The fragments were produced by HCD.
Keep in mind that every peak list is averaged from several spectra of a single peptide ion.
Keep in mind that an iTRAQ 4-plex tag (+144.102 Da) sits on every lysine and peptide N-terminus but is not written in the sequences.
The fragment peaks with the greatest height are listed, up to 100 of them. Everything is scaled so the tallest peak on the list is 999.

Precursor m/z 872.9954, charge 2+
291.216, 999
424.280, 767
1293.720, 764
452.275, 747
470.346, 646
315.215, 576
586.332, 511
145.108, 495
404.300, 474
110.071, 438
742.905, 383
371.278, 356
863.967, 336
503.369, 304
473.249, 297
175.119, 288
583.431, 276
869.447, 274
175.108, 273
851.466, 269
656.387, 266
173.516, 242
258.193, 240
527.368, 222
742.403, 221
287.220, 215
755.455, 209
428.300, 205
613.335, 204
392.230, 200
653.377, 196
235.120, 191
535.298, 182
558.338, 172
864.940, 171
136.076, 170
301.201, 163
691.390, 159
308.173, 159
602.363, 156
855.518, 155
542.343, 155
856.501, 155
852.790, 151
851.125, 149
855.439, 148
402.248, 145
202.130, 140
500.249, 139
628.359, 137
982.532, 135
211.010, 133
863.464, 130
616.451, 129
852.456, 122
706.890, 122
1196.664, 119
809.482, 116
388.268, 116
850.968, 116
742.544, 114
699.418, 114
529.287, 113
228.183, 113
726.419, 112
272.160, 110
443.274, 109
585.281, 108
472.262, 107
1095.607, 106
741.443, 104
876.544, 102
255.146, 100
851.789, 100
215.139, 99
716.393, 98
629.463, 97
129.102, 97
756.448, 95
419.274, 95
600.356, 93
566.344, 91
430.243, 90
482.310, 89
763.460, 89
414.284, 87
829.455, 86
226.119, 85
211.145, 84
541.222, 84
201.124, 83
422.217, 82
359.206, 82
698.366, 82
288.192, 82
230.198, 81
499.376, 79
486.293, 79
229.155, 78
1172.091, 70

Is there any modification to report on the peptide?
No, there is none to report.

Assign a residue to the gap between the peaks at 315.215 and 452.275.
Delta = 137.060; match: histidine (H) (residue mass 137.059).

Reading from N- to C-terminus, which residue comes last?
That is lysine (K).

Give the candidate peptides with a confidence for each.
1. GIHPTIISESFQK (confident)

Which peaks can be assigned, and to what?
y1: 291.216
a3: 424.280
y10: 1293.720
b3: 452.275
b2: 315.215
tag ion: 145.108
imm. H: 110.071
y6: 869.447
a2: 287.220
y4: 653.377
y2-NH3: 402.248
b1: 202.130
y7: 982.532
y11-H2O²⁺: 706.890
y9: 1196.664
y8: 1095.607
b7: 876.544
y2: 419.274
y3: 566.344
b6: 763.460

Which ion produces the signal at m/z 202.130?
The ion observed at m/z 202.130 is b1. It represents the first residue (G), charge 1+.

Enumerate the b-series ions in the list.
b1, b2, b3, b6 and b7.

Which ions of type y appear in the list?
y1, y2, y3, y4, y6, y7, y8, y9 and y10.